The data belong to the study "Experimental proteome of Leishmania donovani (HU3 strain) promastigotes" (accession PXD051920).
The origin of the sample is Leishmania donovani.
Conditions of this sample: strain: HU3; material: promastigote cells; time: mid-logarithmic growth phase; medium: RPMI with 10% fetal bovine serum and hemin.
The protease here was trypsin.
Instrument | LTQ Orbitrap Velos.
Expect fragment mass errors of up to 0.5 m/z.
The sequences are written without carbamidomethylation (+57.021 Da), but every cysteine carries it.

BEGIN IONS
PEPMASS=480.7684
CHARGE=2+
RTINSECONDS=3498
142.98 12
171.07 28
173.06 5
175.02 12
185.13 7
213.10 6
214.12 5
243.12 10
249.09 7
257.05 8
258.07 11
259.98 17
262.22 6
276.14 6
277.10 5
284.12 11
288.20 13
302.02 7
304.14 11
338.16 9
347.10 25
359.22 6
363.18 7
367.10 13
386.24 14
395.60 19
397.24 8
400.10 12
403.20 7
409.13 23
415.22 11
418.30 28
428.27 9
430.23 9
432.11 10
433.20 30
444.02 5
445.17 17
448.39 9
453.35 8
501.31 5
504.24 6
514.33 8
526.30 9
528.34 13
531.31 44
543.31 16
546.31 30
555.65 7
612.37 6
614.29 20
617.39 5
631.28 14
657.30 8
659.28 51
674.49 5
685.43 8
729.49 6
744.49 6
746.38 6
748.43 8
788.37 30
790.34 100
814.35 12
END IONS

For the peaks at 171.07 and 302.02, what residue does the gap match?
The separation is 130.95, consistent with methionine (M) at residue mass 131.04.

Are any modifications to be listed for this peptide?
No, none to report.

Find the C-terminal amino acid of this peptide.
The residue is lysine (K).

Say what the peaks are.
276.14: y2 +EK | 347.10: y3 +A | 418.30: y4 +A | 531.31: y5 +L | 659.28: y6 +Q | 790.34: y7 +M | 445.17: y8++ +V | 171.07: b2 +AV | 302.02: b3 +M | 430.23: b4 +Q | 543.31: b5 +L | 614.29: b6 +A | 685.43: b7 +A | 814.35: b8 +E | 258.07: y2-H2O | 284.12: b3-H2O | 526.30: b5-NH3 | 142.98: a2 | 657.30: a7

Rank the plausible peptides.
AVMQLAAEK
Reliability: very high

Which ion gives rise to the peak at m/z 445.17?
The ion at m/z 445.17 is y8++, corresponding to the last 8 residues (VMQLAAEK), charge 2+.

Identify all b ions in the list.
b2, b3, b4, b5, b6, b7 and b8.

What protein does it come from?
Uncharacterized protein (CGC21_11725, A0A3Q8IJY9), residues 127 to 135 (shared; other genes: 2).

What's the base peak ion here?
What appears at m/z 790.34 is y7, namely the last 7 residues (MQLAAEK), charge 1+.